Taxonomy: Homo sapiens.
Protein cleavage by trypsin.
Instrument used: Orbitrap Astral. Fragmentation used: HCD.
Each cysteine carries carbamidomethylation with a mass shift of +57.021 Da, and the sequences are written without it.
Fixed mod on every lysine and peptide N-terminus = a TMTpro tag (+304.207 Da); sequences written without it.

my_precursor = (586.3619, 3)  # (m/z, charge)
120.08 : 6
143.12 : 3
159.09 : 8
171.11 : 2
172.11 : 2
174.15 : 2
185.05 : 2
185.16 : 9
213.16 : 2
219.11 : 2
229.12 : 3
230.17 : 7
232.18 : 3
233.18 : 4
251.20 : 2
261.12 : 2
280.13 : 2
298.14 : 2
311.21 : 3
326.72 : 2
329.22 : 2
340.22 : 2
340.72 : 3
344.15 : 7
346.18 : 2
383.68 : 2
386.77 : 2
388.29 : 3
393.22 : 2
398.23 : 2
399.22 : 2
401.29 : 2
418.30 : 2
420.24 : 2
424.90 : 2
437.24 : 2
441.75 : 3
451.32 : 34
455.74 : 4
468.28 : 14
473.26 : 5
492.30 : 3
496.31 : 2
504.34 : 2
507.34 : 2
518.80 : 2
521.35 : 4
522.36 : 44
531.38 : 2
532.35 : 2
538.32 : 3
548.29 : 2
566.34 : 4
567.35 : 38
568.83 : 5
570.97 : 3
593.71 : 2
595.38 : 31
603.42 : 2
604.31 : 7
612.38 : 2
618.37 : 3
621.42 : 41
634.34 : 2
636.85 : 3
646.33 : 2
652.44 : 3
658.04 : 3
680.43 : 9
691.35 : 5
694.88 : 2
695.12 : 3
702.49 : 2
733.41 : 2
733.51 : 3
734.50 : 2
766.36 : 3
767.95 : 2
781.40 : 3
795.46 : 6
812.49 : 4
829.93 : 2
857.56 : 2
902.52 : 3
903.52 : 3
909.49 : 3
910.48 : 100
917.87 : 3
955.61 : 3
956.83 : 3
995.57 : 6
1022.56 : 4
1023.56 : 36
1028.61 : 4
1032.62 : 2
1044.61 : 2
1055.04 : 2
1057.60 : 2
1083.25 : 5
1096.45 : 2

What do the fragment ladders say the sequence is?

Precursor record: m/z 586.3619 | charge 3+ | neutral mass 1756.064 Da.

For the y series, read from the C-terminus and start from water plus a proton (19.018):
y1 451.32: +432.30 = K(+304.21)
y2 522.36: +71.04 = A
y3 621.42: +99.06 = V
y4 734.50: +113.08 = L/I
End of the y ladder to MH+: 1022.57 = a gap that this step does not resolve

For the b series, read from the N-terminus and start from a proton (1.007):
b1 468.28: +467.27 = Y with the terminal +304.21
b2 567.35: +99.07 = V
b3 680.43: +113.08 = L/I
b4 795.46: +115.03 = D
b5 910.48: +115.02 = D
b6 1023.56: +113.08 = L/I

matched_peptide = YVLDDLIVAK; calculated_mass = 1756.063 Da. Note that the steps do not separate L from I.

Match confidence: 0.99
Identified fragments:
y1: 451.32
y2: 522.36
y3: 621.42
y3²⁺: 311.21
y4: 734.50
b1: 468.28
b2: 567.35
b3: 680.43
b4: 795.46
b5: 910.48
b6: 1023.56
y2-H2O: 504.34
y3-H2O: 603.42
a3: 652.44
a6: 995.57
VA-CO internal: 143.12
VA internal: 171.11
VL-CO internal: 185.16
VL internal: 213.16
LD internal: 229.12
LDD internal: 344.15